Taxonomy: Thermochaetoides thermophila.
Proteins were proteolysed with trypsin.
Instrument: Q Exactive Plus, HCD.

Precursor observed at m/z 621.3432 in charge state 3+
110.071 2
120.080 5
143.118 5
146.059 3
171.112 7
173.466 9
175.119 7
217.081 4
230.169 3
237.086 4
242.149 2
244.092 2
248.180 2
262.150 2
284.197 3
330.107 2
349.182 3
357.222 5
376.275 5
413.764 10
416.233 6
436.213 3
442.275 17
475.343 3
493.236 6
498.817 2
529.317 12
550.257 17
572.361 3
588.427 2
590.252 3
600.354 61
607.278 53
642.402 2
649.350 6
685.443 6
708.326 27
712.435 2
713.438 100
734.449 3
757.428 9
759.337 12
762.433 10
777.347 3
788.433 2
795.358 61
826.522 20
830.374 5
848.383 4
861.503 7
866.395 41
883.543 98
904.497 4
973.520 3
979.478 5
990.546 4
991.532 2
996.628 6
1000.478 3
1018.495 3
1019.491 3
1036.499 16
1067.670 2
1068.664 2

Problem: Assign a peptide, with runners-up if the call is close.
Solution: [+229.1629]-ADLALLGLASTGGGSSSR - very strong

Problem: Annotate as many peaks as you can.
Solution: 143.118 = internal LG-CO, 171.112 = internal LG, 175.119 = y1, 230.169 = cleaved tag, 242.149 = internal GLA, 262.150 = y2, 284.197 = internal LLG, 349.182 = y3, 416.233 = b2, 436.213 = y4, 493.236 = y5, 529.317 = b3, 550.257 = y6, 572.361 = a4, 590.252 = y7-NH3, 600.354 = b4, 607.278 = y7, 685.443 = a5, 708.326 = y8, 713.438 = b5, 777.347 = y9-H2O, 795.358 = y9, 826.522 = b6, 848.383 = y10-H2O, 866.395 = y10, 883.543 = b7, 979.478 = y11, 996.628 = b8, 1018.495 = y12-H2O, 1019.491 = y12-H2O+i, 1036.499 = y12, 1067.670 = b9

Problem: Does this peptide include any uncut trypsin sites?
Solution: No site was missed.

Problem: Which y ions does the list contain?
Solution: y1, y2, y3, y4, y5, y6, y7, y8, y9, y10, y11 and y12.

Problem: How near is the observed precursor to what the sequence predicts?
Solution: Calc. m/z 621.3442, error -1.6 ppm.